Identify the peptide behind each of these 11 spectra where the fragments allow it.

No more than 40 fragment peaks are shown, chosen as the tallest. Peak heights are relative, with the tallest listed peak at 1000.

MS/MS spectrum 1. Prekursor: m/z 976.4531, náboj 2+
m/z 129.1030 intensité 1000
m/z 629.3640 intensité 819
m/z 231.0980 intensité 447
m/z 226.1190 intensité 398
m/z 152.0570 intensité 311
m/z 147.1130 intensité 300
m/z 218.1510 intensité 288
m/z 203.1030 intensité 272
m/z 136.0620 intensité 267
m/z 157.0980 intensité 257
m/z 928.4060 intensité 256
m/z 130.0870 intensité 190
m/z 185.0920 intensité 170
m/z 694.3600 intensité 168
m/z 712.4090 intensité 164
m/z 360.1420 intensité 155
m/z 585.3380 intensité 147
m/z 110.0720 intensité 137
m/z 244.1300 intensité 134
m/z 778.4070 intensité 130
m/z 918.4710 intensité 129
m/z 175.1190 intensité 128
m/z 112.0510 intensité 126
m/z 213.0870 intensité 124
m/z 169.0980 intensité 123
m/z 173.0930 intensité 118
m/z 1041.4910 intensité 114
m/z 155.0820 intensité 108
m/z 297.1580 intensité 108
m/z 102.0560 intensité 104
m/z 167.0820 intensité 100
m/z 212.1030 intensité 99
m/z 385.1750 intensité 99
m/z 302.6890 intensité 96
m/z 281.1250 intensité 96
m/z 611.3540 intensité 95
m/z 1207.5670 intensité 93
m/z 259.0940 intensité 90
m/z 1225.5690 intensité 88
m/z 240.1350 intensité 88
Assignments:
147.11 → y1
218.15 → y2
629.36 → y7
231.10 → b2
360.14 → b3
928.41 → b9
1041.49 → b10
129.10 → y1-H2O
130.09 → y1-NH3
611.35 → y7-H2O
712.41 → y8-H3PO4
213.09 → b2-H2O
1225.57 → b12-H3PO4
203.10 → a2
155.08 → int PG
173.09 → int TA
212.10 → int PGG
259.09 → int EE
102.06 → immonium E
110.07 → immonium H
Rank 1: TEETATSAHLTT(ph)PGGSLAK [85%]

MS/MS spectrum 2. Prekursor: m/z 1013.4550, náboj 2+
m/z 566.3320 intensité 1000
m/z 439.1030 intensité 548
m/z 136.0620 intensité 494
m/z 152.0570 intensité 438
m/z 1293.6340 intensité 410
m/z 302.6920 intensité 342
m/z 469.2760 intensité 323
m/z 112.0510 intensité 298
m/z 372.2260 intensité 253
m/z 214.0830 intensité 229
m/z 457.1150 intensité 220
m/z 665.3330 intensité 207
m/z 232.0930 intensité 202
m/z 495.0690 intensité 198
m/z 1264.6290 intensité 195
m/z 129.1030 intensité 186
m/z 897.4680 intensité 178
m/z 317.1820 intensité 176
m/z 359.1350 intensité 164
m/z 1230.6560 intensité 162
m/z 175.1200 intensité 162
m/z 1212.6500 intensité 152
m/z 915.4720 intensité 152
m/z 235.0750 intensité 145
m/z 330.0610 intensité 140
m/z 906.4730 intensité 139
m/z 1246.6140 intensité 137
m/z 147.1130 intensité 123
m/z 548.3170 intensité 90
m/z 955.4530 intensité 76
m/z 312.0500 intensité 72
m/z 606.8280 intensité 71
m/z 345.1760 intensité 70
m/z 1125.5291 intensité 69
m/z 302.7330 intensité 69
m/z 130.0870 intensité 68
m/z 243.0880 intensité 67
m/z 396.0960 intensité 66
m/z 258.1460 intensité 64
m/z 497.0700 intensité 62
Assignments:
147.11 → y1
372.23 → y4
469.28 → y5
566.33 → y6
232.09 → b3
345.18 → b4
129.10 → y1-H2O
130.09 → y1-NH3
258.15 → y3-NH3
1230.66 → y13-H3PO4
214.08 → b3-H2O
317.18 → a4
Rank 1: SSGLSS(ph)VPASRPSS(ph)PPPGAK [50%]; SSGLS(ph)SVPASRPSS(ph)PPPGAK [20%]; SSGLSS(ph)VPASRPS(ph)SPPPGAK [5%]
The doubt is over which residue is modified.

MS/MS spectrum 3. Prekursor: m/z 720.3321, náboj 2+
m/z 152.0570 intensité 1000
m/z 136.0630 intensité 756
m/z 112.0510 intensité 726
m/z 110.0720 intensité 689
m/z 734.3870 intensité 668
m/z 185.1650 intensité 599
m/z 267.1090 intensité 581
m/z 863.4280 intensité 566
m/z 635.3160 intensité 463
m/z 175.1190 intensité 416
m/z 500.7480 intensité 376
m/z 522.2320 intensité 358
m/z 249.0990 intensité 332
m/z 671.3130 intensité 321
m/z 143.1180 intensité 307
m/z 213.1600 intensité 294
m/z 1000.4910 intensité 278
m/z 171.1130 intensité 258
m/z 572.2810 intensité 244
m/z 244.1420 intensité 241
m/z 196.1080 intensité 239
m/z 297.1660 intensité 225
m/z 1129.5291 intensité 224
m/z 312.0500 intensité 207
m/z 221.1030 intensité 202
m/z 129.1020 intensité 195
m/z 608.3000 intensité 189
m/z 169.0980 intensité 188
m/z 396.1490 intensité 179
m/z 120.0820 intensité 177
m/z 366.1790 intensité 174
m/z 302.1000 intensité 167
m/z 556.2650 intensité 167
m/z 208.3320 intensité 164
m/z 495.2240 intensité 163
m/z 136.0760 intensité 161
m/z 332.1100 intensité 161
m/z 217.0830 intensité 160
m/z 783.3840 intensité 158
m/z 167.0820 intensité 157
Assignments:
175.12 → y1
213.16 → b2
608.30 → b5
244.14 → y2-H3PO4
522.23 → y4-H3PO4
635.32 → y5-H3PO4
734.39 → y6-H3PO4
863.43 → y7-H3PO4
1000.49 → y8-H3PO4
500.75 → y8-H3PO4^2
1129.53 → y9-H3PO4
185.17 → a2
249.10 → int EH-H2O
267.11 → int EH
366.18 → int VEH
396.15 → int EHE
110.07 → immonium H
136.08 → immonium Y
Rank 1: IVEHEVIYDS(ph)R [98%]

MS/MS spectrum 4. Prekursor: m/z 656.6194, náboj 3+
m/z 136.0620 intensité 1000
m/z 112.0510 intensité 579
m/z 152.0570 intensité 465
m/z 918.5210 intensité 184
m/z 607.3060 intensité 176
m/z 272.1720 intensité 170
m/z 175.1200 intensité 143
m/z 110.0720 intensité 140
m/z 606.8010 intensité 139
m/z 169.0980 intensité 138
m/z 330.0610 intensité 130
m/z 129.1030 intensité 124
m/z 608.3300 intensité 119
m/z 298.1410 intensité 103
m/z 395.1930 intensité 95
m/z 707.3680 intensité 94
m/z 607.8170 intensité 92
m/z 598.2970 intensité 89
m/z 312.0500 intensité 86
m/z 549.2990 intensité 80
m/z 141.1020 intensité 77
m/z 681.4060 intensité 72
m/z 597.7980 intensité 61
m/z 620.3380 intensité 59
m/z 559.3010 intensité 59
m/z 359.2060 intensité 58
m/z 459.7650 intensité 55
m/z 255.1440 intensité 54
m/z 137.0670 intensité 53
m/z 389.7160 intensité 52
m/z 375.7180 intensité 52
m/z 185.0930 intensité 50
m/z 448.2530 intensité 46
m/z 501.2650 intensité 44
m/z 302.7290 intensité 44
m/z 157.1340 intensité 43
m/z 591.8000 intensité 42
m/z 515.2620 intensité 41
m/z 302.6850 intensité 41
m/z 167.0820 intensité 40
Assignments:
175.12 → y1
448.25 → y4
549.30 → y5
620.34 → y6
707.37 → y7
169.10 → b2-NH3
255.14 → b6-NH3^2
Rank 1: KGPGSVAS(ph)SATS(ph)ASATSSVR [15%]; KGPGSVASS(ph)ATS(ph)ASATSSVR [15%]; KGPGS(ph)VASSATS(ph)ASATSSVR [10%]; KGPGSVASSAT(ph)S(ph)ASATSSVR [10%]
The doubt is over which residue is modified.

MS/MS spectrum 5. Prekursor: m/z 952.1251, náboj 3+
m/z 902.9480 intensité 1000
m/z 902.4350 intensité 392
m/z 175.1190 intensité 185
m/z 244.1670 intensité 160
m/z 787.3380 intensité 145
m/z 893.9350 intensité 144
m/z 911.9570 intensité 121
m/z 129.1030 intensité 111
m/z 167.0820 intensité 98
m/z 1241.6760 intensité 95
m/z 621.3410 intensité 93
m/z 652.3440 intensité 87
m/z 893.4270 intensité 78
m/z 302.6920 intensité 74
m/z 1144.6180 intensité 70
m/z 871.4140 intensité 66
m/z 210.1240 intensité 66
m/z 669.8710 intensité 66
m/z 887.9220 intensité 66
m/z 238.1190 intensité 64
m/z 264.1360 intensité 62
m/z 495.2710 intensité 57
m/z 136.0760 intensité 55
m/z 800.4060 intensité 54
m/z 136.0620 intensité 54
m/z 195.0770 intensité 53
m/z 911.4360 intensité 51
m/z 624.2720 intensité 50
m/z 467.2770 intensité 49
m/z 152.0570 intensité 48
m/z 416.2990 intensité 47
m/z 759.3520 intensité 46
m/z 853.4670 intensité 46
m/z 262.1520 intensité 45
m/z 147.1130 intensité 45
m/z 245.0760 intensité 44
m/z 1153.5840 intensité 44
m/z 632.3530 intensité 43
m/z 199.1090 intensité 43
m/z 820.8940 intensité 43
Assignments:
147.11 → y1
244.17 → y2
1144.62 → y11
1241.68 → y12
621.34 → y12^2
669.87 → y13^2
624.27 → b6
787.34 → b7
129.10 → y1-H2O
136.08 → immonium Y
Rank 1: VDNASHYPPPTVAS(ph)PPPVSTTTSVQPK [80%]; VDNASHYPPPT(ph)VASPPPVSTTTSVQPK [10%]
The doubt is over which residue is modified.

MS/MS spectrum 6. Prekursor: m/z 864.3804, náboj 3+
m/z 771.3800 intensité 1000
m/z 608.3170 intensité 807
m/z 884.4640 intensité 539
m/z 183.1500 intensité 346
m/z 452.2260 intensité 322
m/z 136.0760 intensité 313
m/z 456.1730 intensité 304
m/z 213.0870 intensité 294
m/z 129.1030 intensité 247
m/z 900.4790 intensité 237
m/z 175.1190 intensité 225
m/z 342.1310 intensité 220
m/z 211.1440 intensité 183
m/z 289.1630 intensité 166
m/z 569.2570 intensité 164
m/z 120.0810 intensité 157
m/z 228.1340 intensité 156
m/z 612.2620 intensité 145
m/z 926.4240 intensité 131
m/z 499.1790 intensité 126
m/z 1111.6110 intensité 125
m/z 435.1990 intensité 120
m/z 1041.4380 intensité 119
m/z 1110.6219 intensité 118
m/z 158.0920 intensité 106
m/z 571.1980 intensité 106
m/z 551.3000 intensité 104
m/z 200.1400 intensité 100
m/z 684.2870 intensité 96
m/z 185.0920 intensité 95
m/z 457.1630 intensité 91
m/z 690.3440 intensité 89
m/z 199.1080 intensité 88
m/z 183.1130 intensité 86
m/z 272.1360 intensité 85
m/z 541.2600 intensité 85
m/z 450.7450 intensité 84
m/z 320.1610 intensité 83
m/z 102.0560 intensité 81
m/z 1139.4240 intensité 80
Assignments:
175.12 → y1
289.16 → y3
452.23 → y4
551.30 → y5
608.32 → y6
771.38 → y7
884.46 → y8
1139.42 → b11
272.14 → y3-NH3
435.20 → y4-NH3
499.18 → b6-H3PO4
612.26 → b7-H3PO4
926.42 → b10-H3PO4
1041.44 → b11-H3PO4
158.09 → a3
185.09 → int DP-CO
200.14 → int NI-CO
213.09 → int DP
228.13 → int NI
320.16 → int YGV
342.13 → int PDE
456.17 → int PDEN
569.26 → int PDENL
102.06 → immonium E
136.08 → immonium Y
Rank 1: AGGS(ph)DELSNIDPDENLLYGVYGGR [90%]; AGGSDELS(ph)NIDPDENLLYGVYGGR [5%]
The doubt is over which residue is modified.

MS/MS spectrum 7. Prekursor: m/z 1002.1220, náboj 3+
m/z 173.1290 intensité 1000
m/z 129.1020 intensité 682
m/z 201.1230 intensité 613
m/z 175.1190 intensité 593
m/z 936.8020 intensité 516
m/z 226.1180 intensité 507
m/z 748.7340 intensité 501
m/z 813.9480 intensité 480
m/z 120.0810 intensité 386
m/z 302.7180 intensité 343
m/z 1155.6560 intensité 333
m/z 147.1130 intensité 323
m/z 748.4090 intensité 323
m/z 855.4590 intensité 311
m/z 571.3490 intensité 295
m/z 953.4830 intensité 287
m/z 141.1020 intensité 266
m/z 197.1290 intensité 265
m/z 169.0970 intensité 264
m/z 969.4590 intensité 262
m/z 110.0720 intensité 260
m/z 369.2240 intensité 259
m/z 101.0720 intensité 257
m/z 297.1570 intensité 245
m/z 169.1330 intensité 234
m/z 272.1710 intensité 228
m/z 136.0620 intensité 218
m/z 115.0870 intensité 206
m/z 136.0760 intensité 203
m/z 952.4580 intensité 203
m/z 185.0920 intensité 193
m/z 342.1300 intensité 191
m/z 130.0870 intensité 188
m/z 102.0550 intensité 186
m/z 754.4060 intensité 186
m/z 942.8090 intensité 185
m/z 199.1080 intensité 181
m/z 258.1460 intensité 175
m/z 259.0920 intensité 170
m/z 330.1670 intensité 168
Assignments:
175.12 → y1
272.17 → y2
369.22 → y3
1155.66 → y11
813.95 → y15^2
969.46 → precursor-H3PO4^3
226.12 → int GPA
120.08 → immonium F
Rank 1: DTSFDGPAS(ph)PRS(ph)PMSRPPPLPPTSPPR [25%]; DTS(ph)FDGPASPRS(ph)PMSRPPPLPPTSPPR [15%]; DT(ph)SFDGPASPRS(ph)PMSRPPPLPPTSPPR [10%]
The doubt is over which residue is modified.

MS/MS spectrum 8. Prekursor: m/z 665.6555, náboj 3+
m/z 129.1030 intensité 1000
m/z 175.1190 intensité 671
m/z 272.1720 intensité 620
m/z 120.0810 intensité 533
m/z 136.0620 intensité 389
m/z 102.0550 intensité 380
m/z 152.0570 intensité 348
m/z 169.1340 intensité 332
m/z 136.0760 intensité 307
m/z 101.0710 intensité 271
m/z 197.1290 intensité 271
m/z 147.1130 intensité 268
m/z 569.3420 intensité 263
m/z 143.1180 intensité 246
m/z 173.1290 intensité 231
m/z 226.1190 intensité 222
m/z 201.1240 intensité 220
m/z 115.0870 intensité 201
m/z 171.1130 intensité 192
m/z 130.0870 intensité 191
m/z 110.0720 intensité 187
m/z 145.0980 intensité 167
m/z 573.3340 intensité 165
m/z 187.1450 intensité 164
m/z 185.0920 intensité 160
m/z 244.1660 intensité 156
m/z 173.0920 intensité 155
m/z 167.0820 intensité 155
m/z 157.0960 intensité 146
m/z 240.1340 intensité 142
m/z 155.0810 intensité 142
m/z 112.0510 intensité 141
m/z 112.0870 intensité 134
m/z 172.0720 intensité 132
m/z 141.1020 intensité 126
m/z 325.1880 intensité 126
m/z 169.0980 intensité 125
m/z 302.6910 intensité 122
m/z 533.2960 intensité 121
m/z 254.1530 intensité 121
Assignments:
175.12 → y1
272.17 → y2
569.34 → y5
173.09 → b2
155.08 → b2-H2O
145.10 → a2
112.09 → immonium R-NH3
120.08 → immonium F
Rank 1: TANSTPVSS(ph)PGLFSPSIPR [20%]; TANSTPVSSPGLFS(ph)PSIPR [20%]; TANST(ph)PVSSPGLFSPSIPR [10%]; TANSTPVS(ph)SPGLFSPSIPR [5%]
The doubt is over which residue is modified.

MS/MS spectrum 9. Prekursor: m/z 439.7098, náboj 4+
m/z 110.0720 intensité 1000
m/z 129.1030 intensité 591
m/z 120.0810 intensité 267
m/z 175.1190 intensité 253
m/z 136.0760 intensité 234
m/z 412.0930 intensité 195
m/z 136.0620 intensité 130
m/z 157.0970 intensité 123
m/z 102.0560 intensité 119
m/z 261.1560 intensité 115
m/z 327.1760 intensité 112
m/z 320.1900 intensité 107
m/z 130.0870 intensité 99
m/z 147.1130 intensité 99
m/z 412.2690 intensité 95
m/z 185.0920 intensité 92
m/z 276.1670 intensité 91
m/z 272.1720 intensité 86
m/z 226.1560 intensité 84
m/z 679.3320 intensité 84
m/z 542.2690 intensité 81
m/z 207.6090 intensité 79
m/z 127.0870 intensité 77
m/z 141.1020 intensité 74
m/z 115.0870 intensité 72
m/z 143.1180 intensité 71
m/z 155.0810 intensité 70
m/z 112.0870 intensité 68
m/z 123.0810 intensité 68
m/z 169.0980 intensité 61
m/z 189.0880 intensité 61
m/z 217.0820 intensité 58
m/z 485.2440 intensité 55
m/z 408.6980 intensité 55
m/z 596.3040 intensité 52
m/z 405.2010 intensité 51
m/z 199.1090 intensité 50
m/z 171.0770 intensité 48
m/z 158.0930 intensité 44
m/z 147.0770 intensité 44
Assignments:
147.11 → y1
261.16 → y3
485.24 → y5
327.18 → y7^2
185.09 → b2
157.10 → b3^2
596.30 → b6
129.10 → y1-H2O
130.09 → y1-NH3
102.06 → immonium E
110.07 → immonium H
112.09 → immonium R-NH3
Rank 1: SPKGPES(ph)PRSPASHGGK [45%]; SPKGPESPRS(ph)PASHGGK [40%]
The doubt is over which residue is modified.

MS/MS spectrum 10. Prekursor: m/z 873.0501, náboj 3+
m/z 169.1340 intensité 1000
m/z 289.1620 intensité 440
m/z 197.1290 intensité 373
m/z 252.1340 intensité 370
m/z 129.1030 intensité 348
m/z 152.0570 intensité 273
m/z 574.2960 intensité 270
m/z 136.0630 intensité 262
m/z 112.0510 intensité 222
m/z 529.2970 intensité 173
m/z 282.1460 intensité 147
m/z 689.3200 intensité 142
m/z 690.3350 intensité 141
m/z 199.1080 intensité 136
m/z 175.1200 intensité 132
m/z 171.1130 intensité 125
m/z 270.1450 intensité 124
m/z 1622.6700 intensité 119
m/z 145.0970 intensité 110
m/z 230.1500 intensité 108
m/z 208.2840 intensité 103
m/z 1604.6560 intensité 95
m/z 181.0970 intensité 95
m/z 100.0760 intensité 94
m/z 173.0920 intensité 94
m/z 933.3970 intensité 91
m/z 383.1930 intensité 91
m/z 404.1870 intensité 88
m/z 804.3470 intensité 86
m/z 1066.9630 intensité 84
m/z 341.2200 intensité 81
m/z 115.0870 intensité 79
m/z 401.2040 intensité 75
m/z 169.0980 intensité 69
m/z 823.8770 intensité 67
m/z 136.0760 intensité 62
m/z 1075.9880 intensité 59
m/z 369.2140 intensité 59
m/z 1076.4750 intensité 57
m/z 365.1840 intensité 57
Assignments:
175.12 → y1
289.16 → y2
404.19 → y3
574.30 → y5
689.32 → y6
804.35 → y7
933.40 → y8
173.09 → b2
270.15 → b3
369.21 → b4
1622.67 → y15-H3PO4
1075.99 → y20-H3PO4^2
252.13 → b3-H2O
145.10 → a2
341.22 → a4
401.20 → int PTTT
529.30 → int PTTTK
136.08 → immonium Y
Rank 1: ATPVPTTTKPASYS(ph)SDEDDGIDNR [30%]; ATPVPTTTKPASYSS(ph)DEDDGIDNR [30%]; ATPVPTTTKPAS(ph)YSSDEDDGIDNR [15%]
The doubt is over which residue is modified.

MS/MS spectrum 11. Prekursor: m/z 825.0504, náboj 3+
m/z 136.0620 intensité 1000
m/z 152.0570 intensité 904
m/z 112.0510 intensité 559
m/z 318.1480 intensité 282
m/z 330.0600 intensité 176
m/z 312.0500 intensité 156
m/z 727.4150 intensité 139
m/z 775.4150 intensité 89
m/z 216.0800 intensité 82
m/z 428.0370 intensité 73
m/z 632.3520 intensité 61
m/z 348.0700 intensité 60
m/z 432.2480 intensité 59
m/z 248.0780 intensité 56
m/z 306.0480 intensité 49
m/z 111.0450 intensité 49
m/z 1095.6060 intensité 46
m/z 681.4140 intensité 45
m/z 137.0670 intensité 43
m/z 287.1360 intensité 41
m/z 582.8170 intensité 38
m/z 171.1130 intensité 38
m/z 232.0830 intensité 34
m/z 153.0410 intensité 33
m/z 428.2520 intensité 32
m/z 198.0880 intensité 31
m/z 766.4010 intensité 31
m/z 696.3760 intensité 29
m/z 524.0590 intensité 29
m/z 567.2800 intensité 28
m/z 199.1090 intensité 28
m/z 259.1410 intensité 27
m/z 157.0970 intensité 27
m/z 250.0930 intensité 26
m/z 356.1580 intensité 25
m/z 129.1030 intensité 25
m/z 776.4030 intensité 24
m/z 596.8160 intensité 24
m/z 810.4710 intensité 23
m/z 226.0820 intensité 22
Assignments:
432.25 → y4
129.10 → y1-H2O
Rank 1: LITHTSTSTTPTPSSSSSST(ph)PTSK [15%]; LITHTSTSTTPTPSSSSSS(ph)TPTSK [5%]; LITHTSTSTTPTPSSSSS(ph)STPTSK [5%]; LITHTSTSTTPTPSSSS(ph)SSTPTSK [5%]
The doubt is over which residue is modified.

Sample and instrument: Organism(s): Neurospora crassa. Proteins were digested with trypsin. The measurements were made on Q Exactive.